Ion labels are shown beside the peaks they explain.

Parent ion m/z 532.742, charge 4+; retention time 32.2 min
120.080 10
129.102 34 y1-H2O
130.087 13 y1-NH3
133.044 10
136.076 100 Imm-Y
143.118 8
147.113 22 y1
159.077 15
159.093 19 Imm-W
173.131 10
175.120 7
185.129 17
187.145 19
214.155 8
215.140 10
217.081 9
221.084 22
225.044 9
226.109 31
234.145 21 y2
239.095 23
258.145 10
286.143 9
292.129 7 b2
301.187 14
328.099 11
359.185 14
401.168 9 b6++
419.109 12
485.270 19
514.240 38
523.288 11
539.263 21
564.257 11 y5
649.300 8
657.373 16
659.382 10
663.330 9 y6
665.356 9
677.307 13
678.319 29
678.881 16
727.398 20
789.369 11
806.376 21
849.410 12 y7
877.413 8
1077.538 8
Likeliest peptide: YQDHQENINHWVSQDSK (90%)
Modified residues: none; Matched intensity: 32%; Precursor neutral mass: 2126.939 Da; Residues the ladder does not order: Y1-Q2, D3-E6, N7-H10, S13-D15

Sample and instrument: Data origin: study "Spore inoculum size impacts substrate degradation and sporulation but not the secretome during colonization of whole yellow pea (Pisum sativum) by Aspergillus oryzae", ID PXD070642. The study's record names Lathyrus oleraceus and Aspergillus oryzae RIB40. Sample details: material: aqueous extract of colonized pea; time: 7 days; medium: whole yellow pea (solid-state fermentation). Peptides were produced with trypsin as the protease. Spectra from Orbitrap Exploris 480.